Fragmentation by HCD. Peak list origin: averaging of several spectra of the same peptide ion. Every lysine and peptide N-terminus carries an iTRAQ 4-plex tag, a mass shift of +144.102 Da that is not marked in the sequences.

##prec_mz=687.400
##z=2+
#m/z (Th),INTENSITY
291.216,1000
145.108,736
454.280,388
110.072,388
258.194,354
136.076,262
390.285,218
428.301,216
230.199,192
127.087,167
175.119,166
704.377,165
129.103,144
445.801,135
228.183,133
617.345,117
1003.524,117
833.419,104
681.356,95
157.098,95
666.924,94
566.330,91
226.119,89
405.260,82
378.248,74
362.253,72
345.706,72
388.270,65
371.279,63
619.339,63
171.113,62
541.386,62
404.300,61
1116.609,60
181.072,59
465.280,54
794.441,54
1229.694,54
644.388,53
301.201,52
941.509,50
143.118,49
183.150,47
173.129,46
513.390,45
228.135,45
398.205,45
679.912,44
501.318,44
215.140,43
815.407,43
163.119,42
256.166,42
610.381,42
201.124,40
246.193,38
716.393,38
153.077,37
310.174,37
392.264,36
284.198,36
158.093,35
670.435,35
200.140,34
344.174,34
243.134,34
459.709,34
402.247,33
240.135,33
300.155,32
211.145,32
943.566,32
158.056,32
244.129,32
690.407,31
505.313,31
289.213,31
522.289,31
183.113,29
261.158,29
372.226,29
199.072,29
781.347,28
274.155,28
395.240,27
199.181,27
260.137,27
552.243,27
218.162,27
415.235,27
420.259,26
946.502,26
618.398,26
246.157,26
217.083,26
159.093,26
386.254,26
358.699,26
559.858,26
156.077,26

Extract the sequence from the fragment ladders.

Neutral mass 1372.785 Da (precursor m/z 687.400, 2+).

y ions: C-terminus first, starting mass water plus a proton (19.018):
y1 291.216: +272.198 = K(+144.10)
y2 454.280: +163.064 = Y
y3 617.345: +163.065 = Y
y4 704.377: +87.032 = S
y5 833.419: +129.042 = E
y6 946.502: +113.083 = L/I
y7 1003.524: +57.022 = G
y8 1116.609: +113.085 = L/I
Gap between the last y ion and the whole peptide (MH+): 257.18 = L/I with the terminal +144.10

From a start of one proton (1.007), the b ions read from the N-terminal end:
b1 258.194: +257.187 = L/I with the terminal +144.10
b2 371.279: +113.085 = L/I
b3 428.301: +57.022 = G
b4 541.386: +113.085 = L/I
b5 670.435: +129.049 = E

Matched to LIGIESYYK, 1372.785 Da calc. The masses do not tell L from I, so that choice is not read from the ladders.

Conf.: very strong, 99%
Annotated peaks: 291.216 is y1, 454.280 is y2, 617.345 is y3, 704.377 is y4, 833.419 is y5, 946.502 is y6, 1003.524 is y7, 1116.609 is y8, 258.194 is b1, 371.279 is b2, 428.301 is b3, 541.386 is b4, 670.435 is b5, 815.407 is y5-H2O, 230.199 is a1, 513.390 is a4, 284.198 is int. IGI, 300.155 is int. GIE, 136.076 is imm. Y, 145.108 is cleaved tag